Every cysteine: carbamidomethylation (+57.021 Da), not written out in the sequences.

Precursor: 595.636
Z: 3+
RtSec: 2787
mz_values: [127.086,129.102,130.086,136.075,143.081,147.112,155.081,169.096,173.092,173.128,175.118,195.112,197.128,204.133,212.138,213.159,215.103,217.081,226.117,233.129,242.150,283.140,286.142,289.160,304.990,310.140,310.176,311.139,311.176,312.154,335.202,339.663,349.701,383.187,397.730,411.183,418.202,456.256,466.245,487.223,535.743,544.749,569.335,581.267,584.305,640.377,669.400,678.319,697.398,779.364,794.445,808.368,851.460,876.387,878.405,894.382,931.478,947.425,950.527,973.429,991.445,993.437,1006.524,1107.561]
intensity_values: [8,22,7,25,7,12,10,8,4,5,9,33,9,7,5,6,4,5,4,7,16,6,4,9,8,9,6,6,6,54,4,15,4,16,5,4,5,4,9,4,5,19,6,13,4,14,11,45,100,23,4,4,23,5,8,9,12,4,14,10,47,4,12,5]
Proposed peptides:
1) LRGELAGPPDTPYEGGR - 50%
2) LRGEIAGPPDTPYEGGR - 50%
The sequence fits with Ile and with Leu.
Neutral mass: 1783.886 Da
Assigned peaks (best match):
b2-NH3++ 127.09
immonium Y 136.08
internal-GP 155.08
y1 175.12
internal-PP 195.11
internal-DT 217.08
internal-AGP 226.12
internal-LAG 242.15
y3 289.16
internal-PPD 310.14
y6++ 339.66
b8++ 397.73
internal-PPDT 411.18
y4 418.20
b4 456.26
y9-H2O++ 487.22
y10-H2O++ 535.74
y10++ 544.75
b5 569.34
y5 581.27
b6 640.38
a7 669.40
y6 678.32
b7 697.40
y7 779.36
b8 794.45
y8-H2O 876.39
y8 894.38
y9-H2O 973.43
y9 991.45
b10 1006.52
b11 1107.56

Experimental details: Enzyme: trypsin. Precursors were fragmented using HCD; instrument: Q Exactive HF-X.